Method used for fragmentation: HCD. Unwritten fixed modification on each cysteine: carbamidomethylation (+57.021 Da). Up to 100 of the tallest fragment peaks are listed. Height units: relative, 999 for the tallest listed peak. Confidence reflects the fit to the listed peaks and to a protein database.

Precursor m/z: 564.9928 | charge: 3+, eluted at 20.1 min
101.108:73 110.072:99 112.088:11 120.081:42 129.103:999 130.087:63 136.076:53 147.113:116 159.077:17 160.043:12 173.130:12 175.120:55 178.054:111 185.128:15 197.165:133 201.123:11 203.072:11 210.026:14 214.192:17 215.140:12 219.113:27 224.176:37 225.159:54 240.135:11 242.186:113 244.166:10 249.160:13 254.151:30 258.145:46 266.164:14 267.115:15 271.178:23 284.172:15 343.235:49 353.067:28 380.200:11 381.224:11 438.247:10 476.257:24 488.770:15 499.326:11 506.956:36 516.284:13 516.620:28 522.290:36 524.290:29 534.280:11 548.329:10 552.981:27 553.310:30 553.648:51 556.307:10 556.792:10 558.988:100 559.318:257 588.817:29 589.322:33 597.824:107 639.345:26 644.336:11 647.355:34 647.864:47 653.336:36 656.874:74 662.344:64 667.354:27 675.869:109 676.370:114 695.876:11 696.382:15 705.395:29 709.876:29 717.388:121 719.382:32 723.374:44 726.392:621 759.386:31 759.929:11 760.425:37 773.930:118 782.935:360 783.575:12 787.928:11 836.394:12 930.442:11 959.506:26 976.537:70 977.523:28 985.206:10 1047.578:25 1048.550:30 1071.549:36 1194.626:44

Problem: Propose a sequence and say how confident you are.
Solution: KLTGVFAPRPSTGPHK
Estimated confidence: 0.99

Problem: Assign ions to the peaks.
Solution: 129.10 y1-H2O; 726.39 y14(2+); 782.94 y15(2+); 559.32 p-NH3(3+); 717.39 y14-H2O(2+); 773.93 b15(2+); 147.11 y1; 676.37 y13(2+) 13C; 242.19 b2; 675.87 y13(2+); 597.82 y11(2+); 558.99 p-H2O(3+); 110.07 immonium H; 656.87 b13(2+); 101.11 a1; 976.54 y9; 130.09 y1-NH3; 225.16 b2-NH3; 343.24 b3; 647.86 b13-H2O(2+); 258.15 internal TGV; 723.37 y7; 120.08 immonium F; 224.18 b2-H2O; 522.29 y15(3+); 647.36 y12(2+); 589.32 y11-H2O(2+) 13C; 588.82 y11-H2O(2+); 705.40 b14(2+); 524.29 y10(2+); 667.35 y13-NH3(2+); 219.11 internal FA; 959.51 y9-NH3; 1047.58 y10; 159.08 internal TG; 214.19 a2; 488.77 y9(2+); 284.17 y2; 266.16 y2-H2O; 215.14 internal LT; 112.09 immonium R-NH3; 381.22 y3; 240.14 internal TGV-H2O; 499.33 b5; 438.25 y4